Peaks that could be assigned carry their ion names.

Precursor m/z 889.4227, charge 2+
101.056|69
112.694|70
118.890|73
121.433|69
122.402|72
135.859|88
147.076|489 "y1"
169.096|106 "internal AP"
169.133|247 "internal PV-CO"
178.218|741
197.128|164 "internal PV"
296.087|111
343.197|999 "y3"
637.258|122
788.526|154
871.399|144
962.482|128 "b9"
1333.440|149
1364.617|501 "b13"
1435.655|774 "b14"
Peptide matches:
1) SNLPVHQDASEGEAPVQ [highly likely]
Matched intensity: 65%
Bond coverage: 4 of 16
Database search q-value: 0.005
Observed mass: 1776.831 Da
Peptide ends: one end was not made by the enzyme

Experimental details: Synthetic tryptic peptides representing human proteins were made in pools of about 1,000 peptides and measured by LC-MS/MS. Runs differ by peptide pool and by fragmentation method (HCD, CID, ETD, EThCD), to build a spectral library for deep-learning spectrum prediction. The sample: run type: standard; material: synthetic tryptic peptide pool. Instrument used: Orbitrap Fusion ETD. Fragmentation used: HCD. These are synthetic peptides, not a digest.